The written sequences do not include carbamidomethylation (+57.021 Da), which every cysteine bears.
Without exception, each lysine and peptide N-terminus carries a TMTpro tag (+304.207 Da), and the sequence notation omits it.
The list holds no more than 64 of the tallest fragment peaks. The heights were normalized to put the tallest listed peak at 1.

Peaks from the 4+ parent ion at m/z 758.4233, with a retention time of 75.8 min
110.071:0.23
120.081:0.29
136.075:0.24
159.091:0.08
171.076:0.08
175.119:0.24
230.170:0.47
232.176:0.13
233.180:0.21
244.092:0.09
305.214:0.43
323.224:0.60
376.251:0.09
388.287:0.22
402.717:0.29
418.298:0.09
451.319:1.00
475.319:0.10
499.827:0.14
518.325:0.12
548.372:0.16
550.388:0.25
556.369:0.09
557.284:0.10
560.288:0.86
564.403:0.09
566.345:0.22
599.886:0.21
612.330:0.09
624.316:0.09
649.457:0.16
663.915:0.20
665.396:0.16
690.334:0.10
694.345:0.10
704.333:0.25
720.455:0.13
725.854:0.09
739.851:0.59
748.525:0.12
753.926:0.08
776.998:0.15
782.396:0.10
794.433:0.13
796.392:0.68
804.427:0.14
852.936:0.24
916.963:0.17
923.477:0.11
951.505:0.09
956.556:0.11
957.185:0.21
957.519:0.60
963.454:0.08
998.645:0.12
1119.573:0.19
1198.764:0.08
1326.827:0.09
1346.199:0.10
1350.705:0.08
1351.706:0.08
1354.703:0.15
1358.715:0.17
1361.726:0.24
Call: GNRGDSIDQCALIQSIKDK
Confidence: high
Monoisotopic mass: 3029.6750 Da; Precursor error: -3.6 ppm; Bonds covered: 12 of 18; Species: Homo sapiens
Identified fragments: y1 (451.319), y2 (566.345), y3 (998.645), y3++ (499.827), y4++ (556.369), y5 (1198.764), y5++ (599.886), y6 (1326.827), y6++ (663.915), y7++ (720.455), y8++ (776.998), y11++ (956.556), b5 (804.427), b5++ (402.717), b8 (1119.573), b8++ (560.288), b9++ (624.316), b10++ (704.333), b11++ (739.851), b12++ (796.392), b13++ (852.936), b14++ (916.963), precursor-H2O++++ (753.926), int DQ (244.092), intact tag (305.214)

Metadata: The sample derives from Homo sapiens. The proteins underwent trypsin digestion. The instrument was Orbitrap Exploris 480, and the fragmentation method was HCD.